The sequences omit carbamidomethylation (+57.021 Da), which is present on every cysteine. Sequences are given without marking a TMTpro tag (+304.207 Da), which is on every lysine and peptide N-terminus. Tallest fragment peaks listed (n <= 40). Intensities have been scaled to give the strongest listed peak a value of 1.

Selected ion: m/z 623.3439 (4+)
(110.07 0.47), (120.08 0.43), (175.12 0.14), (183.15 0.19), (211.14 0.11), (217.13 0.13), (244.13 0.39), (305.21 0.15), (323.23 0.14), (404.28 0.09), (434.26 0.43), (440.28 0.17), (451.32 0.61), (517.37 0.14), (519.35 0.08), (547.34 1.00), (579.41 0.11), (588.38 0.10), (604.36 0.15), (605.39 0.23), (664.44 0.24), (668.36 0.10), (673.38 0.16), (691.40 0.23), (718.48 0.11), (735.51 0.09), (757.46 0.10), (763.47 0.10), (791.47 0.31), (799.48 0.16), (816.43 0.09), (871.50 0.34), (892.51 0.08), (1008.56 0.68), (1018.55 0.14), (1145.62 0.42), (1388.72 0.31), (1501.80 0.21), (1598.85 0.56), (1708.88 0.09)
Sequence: ELPFTPLGWHHNNLELLR
Chance of being right: 0.99
Monoisotopic mass: 2489.3504 Da
Matched intensity: 63%
Bond coverage: 11 of 17
Protein: 1-phosphatidylinositol 3-phosphate 5-kinase (Pikfyve, A0A8I5YBG1)
Protein's organism: Rattus norvegicus
Observed mass: 2489.346 Da
Stretches of unproven order: P3-F4, G8-W9, N13-L17
Peak identities: y1 (175.12) | y6 (757.46) | y7 (871.50) | y8 (1008.56) | y9 (1145.62) | y11 (1388.72) | y12 (1501.80) | y13 (1598.85) | b1 (434.26) | b2 (547.34) | b4 (791.47) | b5 (892.51) | a2 (519.35) | a4 (763.47) | int. LP-CO (183.15) | int. LP (211.14) | immonium H (110.07) | immonium F (120.08) | cleaved tag (305.21)

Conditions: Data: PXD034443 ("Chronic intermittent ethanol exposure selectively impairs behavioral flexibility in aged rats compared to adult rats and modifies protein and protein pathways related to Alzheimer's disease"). The sample was obtained from Rattus norvegicus. Digested with trypsin. Instrument | Q Exactive HF.